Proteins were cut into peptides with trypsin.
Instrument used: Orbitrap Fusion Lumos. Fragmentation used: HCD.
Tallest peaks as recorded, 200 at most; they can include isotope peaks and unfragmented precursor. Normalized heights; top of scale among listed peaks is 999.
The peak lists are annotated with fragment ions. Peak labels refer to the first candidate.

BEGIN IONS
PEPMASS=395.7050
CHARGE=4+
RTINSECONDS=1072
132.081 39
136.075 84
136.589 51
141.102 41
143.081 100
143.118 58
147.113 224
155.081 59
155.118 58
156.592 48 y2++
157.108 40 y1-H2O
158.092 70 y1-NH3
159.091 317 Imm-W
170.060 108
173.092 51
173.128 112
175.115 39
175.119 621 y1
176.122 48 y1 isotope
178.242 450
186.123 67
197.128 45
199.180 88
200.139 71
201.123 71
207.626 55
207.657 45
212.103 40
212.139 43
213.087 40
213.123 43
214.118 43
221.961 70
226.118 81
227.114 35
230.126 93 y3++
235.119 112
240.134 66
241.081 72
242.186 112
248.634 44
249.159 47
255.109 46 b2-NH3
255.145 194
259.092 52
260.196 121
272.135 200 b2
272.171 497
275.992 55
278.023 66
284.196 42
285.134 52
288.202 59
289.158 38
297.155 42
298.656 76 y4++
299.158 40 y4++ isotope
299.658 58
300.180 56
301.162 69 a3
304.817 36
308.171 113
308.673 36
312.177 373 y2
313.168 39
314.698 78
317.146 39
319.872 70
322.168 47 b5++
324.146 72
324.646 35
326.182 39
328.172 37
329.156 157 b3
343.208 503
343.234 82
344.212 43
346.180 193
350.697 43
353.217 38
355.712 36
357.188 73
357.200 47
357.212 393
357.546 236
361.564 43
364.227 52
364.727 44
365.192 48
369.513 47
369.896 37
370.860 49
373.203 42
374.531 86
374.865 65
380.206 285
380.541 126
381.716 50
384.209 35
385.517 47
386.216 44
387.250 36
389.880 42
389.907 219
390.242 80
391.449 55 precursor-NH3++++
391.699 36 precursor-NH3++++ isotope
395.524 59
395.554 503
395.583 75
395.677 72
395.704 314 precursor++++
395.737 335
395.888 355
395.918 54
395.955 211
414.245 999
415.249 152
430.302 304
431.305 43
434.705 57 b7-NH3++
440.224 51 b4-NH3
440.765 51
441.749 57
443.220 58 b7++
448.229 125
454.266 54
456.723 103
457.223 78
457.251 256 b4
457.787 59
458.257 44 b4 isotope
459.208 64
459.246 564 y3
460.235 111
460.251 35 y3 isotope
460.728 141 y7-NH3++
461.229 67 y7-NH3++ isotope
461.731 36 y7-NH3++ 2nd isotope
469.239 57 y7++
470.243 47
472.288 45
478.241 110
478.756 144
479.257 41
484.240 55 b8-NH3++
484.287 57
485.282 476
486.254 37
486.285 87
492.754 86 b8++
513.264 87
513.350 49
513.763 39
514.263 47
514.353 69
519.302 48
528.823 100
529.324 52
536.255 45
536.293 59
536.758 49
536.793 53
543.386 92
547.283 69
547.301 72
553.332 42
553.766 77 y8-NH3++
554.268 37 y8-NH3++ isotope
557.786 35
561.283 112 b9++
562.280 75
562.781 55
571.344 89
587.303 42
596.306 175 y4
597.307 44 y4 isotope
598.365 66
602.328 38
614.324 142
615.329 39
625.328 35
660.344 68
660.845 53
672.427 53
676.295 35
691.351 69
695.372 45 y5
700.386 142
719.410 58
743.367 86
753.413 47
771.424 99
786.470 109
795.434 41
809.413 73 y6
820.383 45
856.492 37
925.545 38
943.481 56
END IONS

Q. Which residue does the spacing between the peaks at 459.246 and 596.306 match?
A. The spacing of 137.060 matches histidine (H), whose residue mass is 137.059.

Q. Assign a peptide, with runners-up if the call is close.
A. RDGKWQNVHFHR
Estimated probability: 99%
Probable second peptide in the scan: LKTVEEAAAPR [z=3] - 242.186 is b2, 272.171 is y2, 343.208 is y3, 343.234 is b3, 414.245 is y4, 485.282 is y5, 571.344 is b5, 614.324 is y6, 700.386 is b6, 743.367 is y7, 771.424 is b7, 943.481 is y9